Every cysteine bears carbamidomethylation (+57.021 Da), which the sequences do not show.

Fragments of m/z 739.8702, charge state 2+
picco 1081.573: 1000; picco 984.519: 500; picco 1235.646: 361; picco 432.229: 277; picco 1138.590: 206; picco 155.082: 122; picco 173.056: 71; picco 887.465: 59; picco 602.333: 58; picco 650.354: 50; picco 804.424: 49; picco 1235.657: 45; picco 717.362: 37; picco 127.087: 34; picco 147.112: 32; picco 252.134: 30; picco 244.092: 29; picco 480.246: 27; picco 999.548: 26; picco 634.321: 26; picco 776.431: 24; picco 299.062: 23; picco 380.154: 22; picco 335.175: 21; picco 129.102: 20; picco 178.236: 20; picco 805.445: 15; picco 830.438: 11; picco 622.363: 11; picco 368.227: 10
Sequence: DGAPGPPGLDGLPGMK
Confidence: firm
Alternatives: none in contention
Calculated mass: 1477.7235 Da
Precursor error: +1.6 ppm
Matched intensity: 91%
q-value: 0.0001
From protein: Collagen alpha-1(IV) chain (LOC113501210, A0A7E5WBL6)
Position in protein: 1540-1555
Organism: Trichoplusia ni
Observed mass: 1477.726 Da
Order taken from the database: D1-G2, G11-L12, G14-M15
Ion assignments:
internal PG-CO 127.087
y1-H2O+ 129.102
y1+ 147.112
internal PG 155.082
b2+ 173.056
b3+ 244.092
internal PGP 252.134
y3+ 335.175
b5-H2O+ 380.154
y4+ 432.229
internal PPGLD 480.246
y6+ 602.333
y7+ 717.362
y8+ 830.438
y9+ 887.465
y10+ 984.519
y11+ 1081.573
y12+ 1138.590
y13+ 1235.646

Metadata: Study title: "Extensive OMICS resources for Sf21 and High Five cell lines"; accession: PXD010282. Organisms in this study: Spodoptera frugiperda and Trichoplusia ni. Experimental condition: strain: High Five; material: cells; extract: tryptic peptides, high pH reversed-phase prefractionated; method: MaxQuant Andromeda peak list, HCD FTMS. Digestion protease: trypsin. Charge deconvolution was applied to those fragments whose charge was readable.